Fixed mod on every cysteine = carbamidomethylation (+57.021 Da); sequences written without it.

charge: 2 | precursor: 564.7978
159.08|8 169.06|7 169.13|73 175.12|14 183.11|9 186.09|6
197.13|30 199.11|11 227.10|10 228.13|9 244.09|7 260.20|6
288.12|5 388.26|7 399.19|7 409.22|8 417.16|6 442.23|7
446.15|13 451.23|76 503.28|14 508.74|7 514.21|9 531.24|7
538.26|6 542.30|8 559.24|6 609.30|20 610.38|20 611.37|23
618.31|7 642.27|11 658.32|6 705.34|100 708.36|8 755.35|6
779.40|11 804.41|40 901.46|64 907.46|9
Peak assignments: 260.20: y2 | 388.26: y3 | 503.28: y4 | 618.31: y5 | 705.34: y6 | 804.41: y7 | 901.46: y8 | 451.23: y8^2+ | 228.13: b3 | 442.23: y8-H2O^2+ | 169.13: int VP-CO | 197.13: int VP | 244.09: int DQ | 399.19: int PVSD | 417.16: int VSDD | 446.15: int SDDQ | 514.21: int PVSDD | 642.27: int PVSDDQ
Match: AGVPVSDDQIK (very strong, 99%)
Modified residues: none
Chemical formula: C48H81N13O18
Calculated mass: 1127.5823 Da
Error: -1.1 ppm
Organism: Ruegeria pomeroyi

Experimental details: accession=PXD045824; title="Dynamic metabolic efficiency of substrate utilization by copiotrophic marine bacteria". Organisms in this study: Alteromonas macleodii and Ruegeria pomeroyi DSS-3. Sample conditions: strain: DSS-3; material: cells; medium: acetate. Protein digestion was performed with trypsin. The data come from Orbitrap Fusion.